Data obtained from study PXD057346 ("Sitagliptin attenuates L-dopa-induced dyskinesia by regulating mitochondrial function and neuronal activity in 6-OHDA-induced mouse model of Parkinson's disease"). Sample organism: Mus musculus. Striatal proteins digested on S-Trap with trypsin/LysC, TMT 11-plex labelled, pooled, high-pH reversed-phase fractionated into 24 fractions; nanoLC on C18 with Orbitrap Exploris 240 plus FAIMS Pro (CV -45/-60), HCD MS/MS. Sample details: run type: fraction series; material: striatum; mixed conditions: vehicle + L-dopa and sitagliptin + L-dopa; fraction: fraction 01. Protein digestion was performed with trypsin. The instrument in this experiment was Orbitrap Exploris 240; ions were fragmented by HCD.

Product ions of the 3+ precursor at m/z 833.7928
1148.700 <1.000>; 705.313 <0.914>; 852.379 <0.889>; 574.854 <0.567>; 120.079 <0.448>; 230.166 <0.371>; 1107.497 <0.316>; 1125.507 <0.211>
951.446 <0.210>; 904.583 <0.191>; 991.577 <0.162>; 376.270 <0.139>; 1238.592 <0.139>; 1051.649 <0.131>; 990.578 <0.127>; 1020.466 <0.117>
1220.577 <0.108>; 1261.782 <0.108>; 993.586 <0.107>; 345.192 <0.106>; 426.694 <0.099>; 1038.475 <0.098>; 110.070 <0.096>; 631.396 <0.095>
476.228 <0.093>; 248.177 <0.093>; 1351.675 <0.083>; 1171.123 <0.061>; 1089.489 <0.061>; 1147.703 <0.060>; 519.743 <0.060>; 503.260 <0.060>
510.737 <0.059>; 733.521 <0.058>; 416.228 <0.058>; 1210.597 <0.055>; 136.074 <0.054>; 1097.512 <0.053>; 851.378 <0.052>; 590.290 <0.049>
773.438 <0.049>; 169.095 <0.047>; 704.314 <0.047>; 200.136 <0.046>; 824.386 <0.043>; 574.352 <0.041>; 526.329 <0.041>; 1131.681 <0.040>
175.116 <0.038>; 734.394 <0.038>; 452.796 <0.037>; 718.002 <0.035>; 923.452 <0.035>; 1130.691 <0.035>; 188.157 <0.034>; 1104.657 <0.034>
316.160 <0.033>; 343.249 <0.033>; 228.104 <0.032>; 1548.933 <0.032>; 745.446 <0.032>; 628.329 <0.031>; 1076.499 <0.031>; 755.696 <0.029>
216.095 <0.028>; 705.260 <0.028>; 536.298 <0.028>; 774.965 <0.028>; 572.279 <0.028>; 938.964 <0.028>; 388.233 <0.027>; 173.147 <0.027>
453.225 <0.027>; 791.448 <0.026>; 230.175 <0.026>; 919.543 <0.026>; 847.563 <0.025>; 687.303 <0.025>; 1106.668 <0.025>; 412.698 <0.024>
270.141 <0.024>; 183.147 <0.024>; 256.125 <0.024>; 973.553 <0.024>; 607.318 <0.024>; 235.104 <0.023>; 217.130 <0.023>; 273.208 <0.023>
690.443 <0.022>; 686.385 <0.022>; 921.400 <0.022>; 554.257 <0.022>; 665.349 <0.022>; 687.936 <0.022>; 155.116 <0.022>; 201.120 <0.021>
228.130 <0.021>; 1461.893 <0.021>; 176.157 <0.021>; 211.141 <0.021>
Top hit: (+229.16)-DASSDFVSSLLPFGNK(+229.16)K(+229.16) (99%)
Elemental formula: C105[13C]12H186N23[15N]3O33 | Monoisotopic mass: 2498.3989 Da | Cleavages seen: 16 of 16 | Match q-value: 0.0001 | Protein match: Rho GTPase-activating protein 6 (Arhgap6, O54834) | Measured neutral mass: 2498.357 Da
Ions assigned: y1 (376.270), y2 (733.521), y3 (847.563), y4 (904.583), y4^2 (452.796), y5 (1051.649), y5^2 (526.329), y6 (1148.700), y6^2 (574.854), y7 (1261.782), y7^2 (631.396), y8^2 (687.936), y9 (1461.893), y10 (1548.933), y10^2 (774.965), b1 (345.192), b2 (416.228), b3 (503.260), b4 (590.290), b5 (705.313), b6 (852.379), b7 (951.446), b8 (1038.475), b9 (1125.507), b10 (1238.592), b11 (1351.675), y6-NH3 (1131.681), b4-H2O (572.279), b5-H2O (687.303), b8-H2O (1020.466), b9-H2O (1107.497), b10-H2O (1220.577), a2 (388.233), a6 (824.386), a7 (923.452), a9 (1097.512), a10 (1210.597), int(LP-CO) (183.147), int(SL) (201.120), int(LP) (211.141), int(PFGNK(+229.16)) (773.438), immonium F (120.079), whole tag (230.166)